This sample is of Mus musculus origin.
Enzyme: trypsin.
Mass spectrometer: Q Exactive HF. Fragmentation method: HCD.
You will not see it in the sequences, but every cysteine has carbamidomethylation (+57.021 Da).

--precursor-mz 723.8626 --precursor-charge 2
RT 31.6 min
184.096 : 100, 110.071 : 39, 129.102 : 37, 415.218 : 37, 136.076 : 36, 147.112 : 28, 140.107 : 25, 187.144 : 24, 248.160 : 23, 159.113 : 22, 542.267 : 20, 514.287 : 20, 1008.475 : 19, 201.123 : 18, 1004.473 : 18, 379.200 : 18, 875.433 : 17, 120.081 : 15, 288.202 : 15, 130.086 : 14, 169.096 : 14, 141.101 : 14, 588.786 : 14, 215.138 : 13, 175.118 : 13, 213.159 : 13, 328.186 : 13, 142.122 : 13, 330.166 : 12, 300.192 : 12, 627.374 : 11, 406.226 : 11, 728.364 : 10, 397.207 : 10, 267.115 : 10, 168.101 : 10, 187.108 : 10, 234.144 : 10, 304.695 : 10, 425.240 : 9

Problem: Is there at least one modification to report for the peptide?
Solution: Yes - succinylation on K3.

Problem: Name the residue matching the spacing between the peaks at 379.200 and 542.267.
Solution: The residue matching the gap of 163.067 is tyrosine (Y), residue mass 163.063.

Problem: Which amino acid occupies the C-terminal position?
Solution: Lysine, written K.

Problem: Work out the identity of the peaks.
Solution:
147.112,y1
248.160,y2
379.200,y3
542.267,y4
728.364,y6
875.433,y7
1004.473,y8
215.138,b2
129.102,y1-H2O
130.086,y1-NH3
425.240,b3-H2O
187.144,a2
120.081,imm F
136.076,imm Y

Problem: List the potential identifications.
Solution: LTK[+100.0160]EFSVYMTK (confidence 0.99)

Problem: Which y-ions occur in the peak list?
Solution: y1, y2, y3, y4, y6, y7 and y8.